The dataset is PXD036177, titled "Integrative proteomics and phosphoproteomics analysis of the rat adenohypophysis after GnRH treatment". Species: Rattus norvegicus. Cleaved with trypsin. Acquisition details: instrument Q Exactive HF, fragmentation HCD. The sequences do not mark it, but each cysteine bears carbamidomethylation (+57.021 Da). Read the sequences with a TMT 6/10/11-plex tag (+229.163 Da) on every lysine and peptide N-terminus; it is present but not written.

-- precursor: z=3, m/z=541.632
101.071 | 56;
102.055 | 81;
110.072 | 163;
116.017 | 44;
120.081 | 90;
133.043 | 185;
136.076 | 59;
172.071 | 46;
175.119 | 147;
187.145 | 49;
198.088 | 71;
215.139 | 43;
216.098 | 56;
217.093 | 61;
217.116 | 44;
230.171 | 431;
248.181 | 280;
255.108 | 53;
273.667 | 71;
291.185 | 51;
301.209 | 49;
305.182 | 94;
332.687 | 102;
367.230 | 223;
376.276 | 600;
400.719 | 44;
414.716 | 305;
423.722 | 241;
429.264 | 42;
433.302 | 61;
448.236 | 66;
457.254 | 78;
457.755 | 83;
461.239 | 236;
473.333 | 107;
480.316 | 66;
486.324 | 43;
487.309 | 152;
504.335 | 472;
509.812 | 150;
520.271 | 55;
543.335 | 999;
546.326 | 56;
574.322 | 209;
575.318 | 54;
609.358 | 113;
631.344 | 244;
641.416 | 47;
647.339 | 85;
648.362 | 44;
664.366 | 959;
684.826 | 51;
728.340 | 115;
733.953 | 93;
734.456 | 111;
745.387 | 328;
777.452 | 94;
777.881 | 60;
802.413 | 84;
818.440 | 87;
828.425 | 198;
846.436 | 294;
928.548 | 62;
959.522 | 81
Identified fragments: 376.276 is y1 +K, 504.335 is y2 +Q, 664.366 is y3 +C, 332.687 is y3++, 777.452 is y4 +L, 301.209 is b1 +A, 461.239 is b2 +C, 574.322 is b3 +I, 631.344 is b4 +G, 745.387 is b5 +N, 846.436 is b6 +T, 959.522 is b7 +L, 486.324 is y2-H2O, 487.309 is y2-NH3, 647.339 is y3-NH3, 828.425 is b6-H2O, 546.326 is a3, 818.440 is a6, 172.071 is internal GN, 187.145 is internal TL-CO, 198.088 is internal NT-H2O, 215.139 is internal TL, 216.098 is internal NT, 101.071 is Q immonium, 133.043 is C(cam) immonium, 230.171 is tag ion
Ranking:
1) ACIGNTLCQK - confident, 99%
Modifications: only the fixed ones
Elemental formula: C62[13C]8H121N17[15N]2O20S2
Monoisotopic mass: 1621.8686 Da
Backbone bonds with an ion: 9 of 9
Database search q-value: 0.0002
Species: Rattus norvegicus
Neutral mass: 1621.874 Da
Residues whose order the peaks leave open: none